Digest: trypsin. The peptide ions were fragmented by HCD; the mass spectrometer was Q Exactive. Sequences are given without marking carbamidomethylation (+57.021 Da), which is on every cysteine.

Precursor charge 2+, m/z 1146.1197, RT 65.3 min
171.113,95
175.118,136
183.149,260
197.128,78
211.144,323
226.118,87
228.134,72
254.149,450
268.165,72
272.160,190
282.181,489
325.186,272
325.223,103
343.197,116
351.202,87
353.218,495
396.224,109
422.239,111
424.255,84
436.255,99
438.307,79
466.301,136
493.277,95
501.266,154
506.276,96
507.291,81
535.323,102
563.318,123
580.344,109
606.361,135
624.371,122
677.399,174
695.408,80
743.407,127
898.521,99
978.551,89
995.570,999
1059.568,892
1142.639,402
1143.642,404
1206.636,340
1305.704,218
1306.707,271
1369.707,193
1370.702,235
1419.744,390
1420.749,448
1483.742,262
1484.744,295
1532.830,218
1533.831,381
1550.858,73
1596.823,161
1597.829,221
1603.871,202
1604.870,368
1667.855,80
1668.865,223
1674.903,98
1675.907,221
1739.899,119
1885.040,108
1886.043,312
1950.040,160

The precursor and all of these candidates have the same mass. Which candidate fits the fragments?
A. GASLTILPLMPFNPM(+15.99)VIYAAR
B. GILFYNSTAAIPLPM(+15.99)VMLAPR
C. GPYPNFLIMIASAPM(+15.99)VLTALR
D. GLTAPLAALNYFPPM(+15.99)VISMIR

The answer is D.

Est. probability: 95%
Fragment ions: 171.113 [b2], 175.118 [y1], 254.149 [b3-H2O], 272.160 [b3], 282.181 [internal APL], 325.186 [b4-H2O], 343.197 [b4], 353.218 [internal APLA], 422.239 [b5-H2O], 466.301 [internal PLAAL], 506.276 [y4], 535.323 [b6-H2O], 580.344 [internal PLAALN], 606.361 [b7-H2O], 624.371 [b7], 677.399 [b8-H2O], 695.408 [b8], 898.521 [y8-CH4SO], 995.570 [y9-CH4SO], 1059.568 [y9], 1142.639 [y10-CH4SO], 1143.642 [y10-CH4SO isotope], 1206.636 [y10], 1305.704 [y11-CH4SO], 1306.707 [y11-CH4SO isotope], 1369.707 [y11], 1370.702 [y11 isotope], 1419.744 [y12-CH4SO], 1420.749 [y12-CH4SO isotope], 1483.742 [y12], 1484.744 [y12 isotope], 1532.830 [y13-CH4SO], 1533.831 [y13-CH4SO isotope], 1596.823 [y13], 1597.829 [y13 isotope], 1603.871 [y14-CH4SO], 1604.870 [y14-CH4SO isotope], 1667.855 [y14], 1674.903 [y15-CH4SO], 1885.040 [y17-CH4SO]